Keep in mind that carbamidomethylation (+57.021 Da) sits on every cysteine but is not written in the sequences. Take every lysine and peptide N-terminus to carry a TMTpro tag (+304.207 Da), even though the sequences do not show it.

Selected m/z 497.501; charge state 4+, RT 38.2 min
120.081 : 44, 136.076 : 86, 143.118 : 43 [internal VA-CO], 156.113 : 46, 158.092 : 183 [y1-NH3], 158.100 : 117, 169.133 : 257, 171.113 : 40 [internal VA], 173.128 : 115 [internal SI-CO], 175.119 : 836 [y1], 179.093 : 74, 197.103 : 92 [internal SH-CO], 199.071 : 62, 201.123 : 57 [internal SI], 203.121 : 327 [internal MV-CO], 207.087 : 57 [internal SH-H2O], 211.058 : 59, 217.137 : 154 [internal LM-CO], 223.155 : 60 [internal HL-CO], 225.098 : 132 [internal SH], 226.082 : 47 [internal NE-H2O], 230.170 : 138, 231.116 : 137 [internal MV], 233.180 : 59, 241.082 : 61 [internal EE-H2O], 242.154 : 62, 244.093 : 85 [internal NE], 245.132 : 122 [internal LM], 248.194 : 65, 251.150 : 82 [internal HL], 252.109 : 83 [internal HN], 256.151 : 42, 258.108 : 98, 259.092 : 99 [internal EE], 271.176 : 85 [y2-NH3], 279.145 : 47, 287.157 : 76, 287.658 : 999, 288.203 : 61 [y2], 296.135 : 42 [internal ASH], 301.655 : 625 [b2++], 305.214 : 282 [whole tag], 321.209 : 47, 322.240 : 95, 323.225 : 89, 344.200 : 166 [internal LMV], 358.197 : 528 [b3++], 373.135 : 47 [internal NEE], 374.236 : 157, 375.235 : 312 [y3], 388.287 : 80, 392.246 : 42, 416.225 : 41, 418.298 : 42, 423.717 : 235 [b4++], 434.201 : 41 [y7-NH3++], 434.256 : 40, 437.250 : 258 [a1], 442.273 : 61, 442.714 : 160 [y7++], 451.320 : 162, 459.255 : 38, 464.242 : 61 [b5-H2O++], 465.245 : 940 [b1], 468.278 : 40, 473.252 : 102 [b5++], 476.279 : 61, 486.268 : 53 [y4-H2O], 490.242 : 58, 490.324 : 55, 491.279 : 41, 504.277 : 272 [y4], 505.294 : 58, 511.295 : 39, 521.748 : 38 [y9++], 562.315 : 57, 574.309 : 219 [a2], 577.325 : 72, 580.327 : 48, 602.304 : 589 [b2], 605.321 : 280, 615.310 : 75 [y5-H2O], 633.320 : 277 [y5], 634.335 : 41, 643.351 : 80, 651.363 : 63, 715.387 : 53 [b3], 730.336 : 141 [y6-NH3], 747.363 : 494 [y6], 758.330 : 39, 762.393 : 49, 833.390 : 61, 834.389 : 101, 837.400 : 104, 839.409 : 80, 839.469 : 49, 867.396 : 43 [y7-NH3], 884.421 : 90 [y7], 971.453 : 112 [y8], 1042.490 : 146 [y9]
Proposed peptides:
- CHLMVASHNEESIR (very high)
Molecular formula: C76[13C]7H136N24[15N]2O26S2 | Explained intensity: 67% | Species: Rattus norvegicus | Measured neutral mass: 1985.975 Da

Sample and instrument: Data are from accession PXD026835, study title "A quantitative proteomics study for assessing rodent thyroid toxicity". Source species: Rattus norvegicus. Experimental condition: strain: Wistar (RjHan:WI), male; material: liver; fraction: 2. Digestion: trypsin. Instrument: Q Exactive HF (fragmentation by HCD).